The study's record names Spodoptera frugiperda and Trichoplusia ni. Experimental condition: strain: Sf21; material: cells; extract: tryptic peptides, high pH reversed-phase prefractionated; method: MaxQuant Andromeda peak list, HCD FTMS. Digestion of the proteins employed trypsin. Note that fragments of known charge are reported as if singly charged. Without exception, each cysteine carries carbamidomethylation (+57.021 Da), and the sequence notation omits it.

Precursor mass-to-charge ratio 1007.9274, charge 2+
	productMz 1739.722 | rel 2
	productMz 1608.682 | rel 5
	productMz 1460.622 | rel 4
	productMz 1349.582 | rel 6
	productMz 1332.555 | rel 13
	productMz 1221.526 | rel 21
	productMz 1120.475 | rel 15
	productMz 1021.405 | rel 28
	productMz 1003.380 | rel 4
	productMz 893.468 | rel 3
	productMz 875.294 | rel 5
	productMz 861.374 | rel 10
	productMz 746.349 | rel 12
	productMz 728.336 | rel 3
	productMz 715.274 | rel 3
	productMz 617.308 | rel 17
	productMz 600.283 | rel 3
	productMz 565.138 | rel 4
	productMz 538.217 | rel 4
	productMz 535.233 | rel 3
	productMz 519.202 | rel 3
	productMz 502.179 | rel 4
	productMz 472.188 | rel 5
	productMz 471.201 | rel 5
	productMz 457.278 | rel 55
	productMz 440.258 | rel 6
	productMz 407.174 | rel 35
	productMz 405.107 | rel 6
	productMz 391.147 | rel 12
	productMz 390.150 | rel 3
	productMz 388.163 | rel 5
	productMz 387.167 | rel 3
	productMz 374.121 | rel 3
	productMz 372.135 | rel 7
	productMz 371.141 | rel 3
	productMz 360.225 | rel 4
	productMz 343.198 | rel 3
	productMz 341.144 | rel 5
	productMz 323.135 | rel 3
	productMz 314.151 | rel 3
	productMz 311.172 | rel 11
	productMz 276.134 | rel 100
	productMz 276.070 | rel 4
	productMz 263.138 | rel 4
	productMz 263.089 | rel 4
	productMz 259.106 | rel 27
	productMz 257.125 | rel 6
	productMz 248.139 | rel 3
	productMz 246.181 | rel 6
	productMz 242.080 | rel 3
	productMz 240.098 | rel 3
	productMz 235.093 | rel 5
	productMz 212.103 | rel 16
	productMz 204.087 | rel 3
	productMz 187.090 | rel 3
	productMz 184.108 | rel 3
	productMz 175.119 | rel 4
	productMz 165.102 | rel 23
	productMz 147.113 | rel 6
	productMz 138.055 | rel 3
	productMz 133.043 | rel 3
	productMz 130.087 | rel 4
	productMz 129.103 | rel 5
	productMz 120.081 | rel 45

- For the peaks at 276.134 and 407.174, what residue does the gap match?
  That is a gap of 131.040, so it matches methionine (M) (residue mass 131.040).

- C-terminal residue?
  Lysine, written K.

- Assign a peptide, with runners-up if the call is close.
  FQMMQQTVCDECPNVK 99%

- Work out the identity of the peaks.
  120.081 = immonium F, 129.103 = y1-H2O, 130.087 = y1-NH3, 133.043 = immonium C(cam), 147.113 = y1, 184.108 = PN-CO internal, 212.103 = PN internal, 235.093 = MM-CO internal, 246.181 = y2, 248.139 = a2, 257.125 = QQ internal, 259.106 = b2-NH3, 263.089 = MM internal, 276.134 = b2, 311.172 = PNV internal, 343.198 = y3-NH3, 360.225 = y3, 372.135 = CPN internal, 388.163 = MQQ internal, 390.150 = b3-NH3, 391.147 = QMM internal, 405.107 = CDE internal, 407.174 = b3, 457.278 = y4, 471.201 = CPNV internal, 519.202 = QMMQ internal, 538.217 = b4, 565.138 = CDEC internal, 600.283 = y5-NH3, 617.308 = y5, 728.336 = y6-H2O, 746.349 = y6, 861.374 = y7, 1021.405 = y8, 1120.475 = y9, 1221.526 = y10, 1332.555 = y11-NH3, 1349.582 = y11, 1460.622 = y12-NH3, 1608.682 = y13, 1739.722 = y14

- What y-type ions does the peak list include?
  y1, y2, y3, y4, y5, y6, y7, y8, y9, y10, y11, y13 and y14.